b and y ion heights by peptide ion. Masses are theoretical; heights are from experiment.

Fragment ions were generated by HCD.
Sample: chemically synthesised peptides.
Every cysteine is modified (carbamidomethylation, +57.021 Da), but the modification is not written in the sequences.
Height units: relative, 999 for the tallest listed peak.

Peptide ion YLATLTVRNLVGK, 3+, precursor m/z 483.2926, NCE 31
586.362 = 999 <y11(2+)>
204.134 = 290 <y2>
642.904 = 230 <y12(2+)>
550.843 = 200 <y10(2+)>
277.155 = 160 <b2>
147.113 = 140 <y1>
500.319 = 110 <y9(2+)>
886.547 = 80 <y8>
303.203 = 60 <y3>
443.777 = 50 <y8(2+)>
785.499 = 40 <y7>
999.631 = 40 <y9>
686.431 = 30 <y6>
348.192 = 20 <b3>
762.440 = 10 <b7>

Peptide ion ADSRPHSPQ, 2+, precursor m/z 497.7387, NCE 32
244.129 = 999 <y2>
751.348 = 270 <b7>
147.076 = 220 <y1>
565.273 = 200 <y5>
404.707 = 140 <y7(2+)>
664.316 = 130 <b6>
331.161 = 110 <y3>
430.204 = 80 <b4>
376.178 = 70 <b7(2+)>
808.406 = 70 <y7>
424.704 = 60 <b8(2+)>
187.071 = 30 <b2>

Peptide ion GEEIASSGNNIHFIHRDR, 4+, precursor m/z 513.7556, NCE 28
776.890 = 999 <y13(2+)>
733.374 = 989 <y12(2+)>
518.262 = 839 <y13(3+)>
812.409 = 769 <y14(2+)>
187.071 = 759 <b2>
689.858 = 649 <y11(2+)>
489.252 = 599 <y12(3+)>
316.114 = 519 <b3>
541.941 = 430 <y14(3+)>
490.762 = 240 <y7(2+)>
661.347 = 200 <y10(2+)>
175.119 = 190 <y1>
460.241 = 150 <y11(3+)>
604.326 = 150 <y9(2+)>
422.233 = 130 <y6(2+)>
547.304 = 130 <y8(2+)>
803.884 = 120 <b15(2+)>
441.234 = 60 <y10(3+)>
500.235 = 50 <b5>
579.636 = 50 <y15(3+)>
429.198 = 40 <b4>

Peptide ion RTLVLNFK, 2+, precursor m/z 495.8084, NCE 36
697.436 = 999 <b6>
470.309 = 599 <b4>
583.393 = 599 <b5>
147.113 = 460 <y1>
294.181 = 390 <y2>
371.240 = 150 <b3>
844.504 = 100 <b7>
408.224 = 90 <y3>
521.308 = 50 <y4>
258.156 = 20 <b2>
620.377 = 20 <y5>
834.508 = 10 <y7>

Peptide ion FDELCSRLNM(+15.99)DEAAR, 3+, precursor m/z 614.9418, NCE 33
263.103 = 999 <b2>
669.798 = 999 <y11(2+)>
790.861 = 818 <y13(2+)>
848.375 = 693 <y14(2+)>
726.340 = 647 <y12(2+)>
392.145 = 420 <b3>
589.783 = 420 <y10(2+)>
446.236 = 375 <y4>
175.119 = 318 <y1>
317.193 = 204 <y3>
561.263 = 159 <y5>
546.267 = 79 <y9(2+)>
822.341 = 68 <y7>
505.229 = 57 <b4>
708.298 = 57 <y6>
246.156 = 23 <y2>

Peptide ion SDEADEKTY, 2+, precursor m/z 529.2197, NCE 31
203.066 = 999 <b2>
182.081 = 430 <y1>
332.109 = 420 <b3>
726.330 = 420 <y6>
655.293 = 360 <y5>
855.373 = 270 <y7>
540.266 = 230 <y4>
411.224 = 210 <y3>
283.129 = 160 <y2>
876.358 = 140 <b8>
403.146 = 90 <b4>
647.216 = 50 <b6>
518.173 = 40 <b5>
970.400 = 40 <y8>
328.150 = 30 <y5(2+)>
775.310 = 30 <b7>
428.190 = 10 <y7(2+)>
438.683 = 10 <b8(2+)>

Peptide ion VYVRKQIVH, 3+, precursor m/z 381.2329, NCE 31
156.077 = 999 <y1>
521.811 = 689 <y8(2+)>
440.280 = 490 <y7(2+)>
887.546 = 290 <b7>
255.145 = 140 <y2>
390.746 = 50 <y6(2+)>
263.139 = 40 <b2>
444.277 = 30 <b7(2+)>
387.735 = 20 <b6(2+)>
774.462 = 10 <b6>

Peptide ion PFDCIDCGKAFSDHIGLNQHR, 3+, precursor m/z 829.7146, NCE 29
724.385 = 999 <y6>
1122.008 = 819 <y19(2+)>
927.937 = 490 <y16(2+)>
1064.494 = 420 <y18(2+)>
175.119 = 390 <y1>
870.423 = 370 <y15(2+)>
974.528 = 310 <y8>
1195.542 = 300 <y20(2+)>
1176.587 = 270 <y10>
360.155 = 230 <b3>
487.768 = 220 <y8(2+)>
790.408 = 220 <y14(2+)>
984.479 = 220 <y17(2+)>
245.128 = 210 <b2>
837.469 = 210 <y7>
520.186 = 200 <b4>
825.837 = 200 <b14(2+)>
882.379 = 160 <b15(2+)>
1089.555 = 150 <y9>
662.331 = 140 <y11(2+)>
1323.655 = 130 <y11>
554.279 = 120 <y4>
697.850 = 120 <y12(2+)>

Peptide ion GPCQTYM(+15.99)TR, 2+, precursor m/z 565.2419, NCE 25
687.313 = 999 <y5>
815.372 = 859 <y6>
315.112 = 669 <b3>
586.265 = 659 <y4>
975.402 = 659 <y7>
536.731 = 649 <y8(2+)>
488.205 = 509 <y7(2+)>
155.081 = 340 <b2>
443.171 = 300 <b4>
423.202 = 230 <y3>
276.167 = 190 <y2>
544.218 = 160 <b5>
175.119 = 80 <y1>
707.282 = 40 <b6>
854.317 = 40 <b7>
955.365 = 20 <b8>

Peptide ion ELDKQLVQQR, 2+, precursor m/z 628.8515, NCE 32
771.447 = 999 <y6>
643.389 = 979 <y5>
530.305 = 589 <y4>
431.236 = 460 <y3>
450.275 = 320 <y7(2+)>
1014.569 = 310 <y8>
507.788 = 280 <y8(2+)>
899.542 = 170 <y7>
175.119 = 160 <y1>
303.178 = 140 <y2>
614.314 = 140 <b5>
564.330 = 130 <y9(2+)>
243.134 = 60 <b2>
486.256 = 60 <b4>
727.398 = 60 <b6>
358.161 = 40 <b3>
826.467 = 30 <b7>
386.227 = 10 <y6(2+)>
954.525 = 10 <b8>

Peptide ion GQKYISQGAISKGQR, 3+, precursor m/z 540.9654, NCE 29
654.357 = 999 <y12(2+)>
516.283 = 766 <y10(2+)>
718.404 = 749 <y13(2+)>
575.326 = 649 <y5>
572.825 = 566 <y11(2+)>
186.087 = 283 <b2>
688.410 = 283 <y6>
816.469 = 266 <y8>
360.199 = 250 <y3>
477.246 = 183 <b4>
488.294 = 166 <y4>
1031.559 = 150 <y10>
288.167 = 133 <y5(2+)>
408.738 = 133 <y8(2+)>
344.709 = 117 <y6(2+)>
472.767 = 117 <y9(2+)>
590.330 = 83 <b5>
933.479 = 83 <b9>
314.182 = 67 <b3>
759.447 = 67 <y7>
175.119 = 50 <y1>
380.227 = 50 <y7(2+)>
677.362 = 50 <b6>
944.527 = 50 <y9>
244.651 = 33 <y4(2+)>
431.725 = 33 <b8(2+)>
467.243 = 33 <b9(2+)>
862.442 = 33 <b8>
303.178 = 17 <y2>

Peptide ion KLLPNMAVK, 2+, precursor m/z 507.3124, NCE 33
659.354 = 999 <y6>
772.439 = 599 <y7>
885.523 = 290 <y8>
147.113 = 190 <y1>
355.270 = 150 <b3>
768.444 = 110 <b7>
242.186 = 80 <b2>
246.181 = 80 <y2>
317.218 = 70 <y3>
448.259 = 70 <y4>
566.366 = 70 <b5>
697.407 = 70 <b6>
562.302 = 60 <y5>
867.512 = 60 <b8>
330.181 = 30 <y6(2+)>
386.723 = 10 <y7(2+)>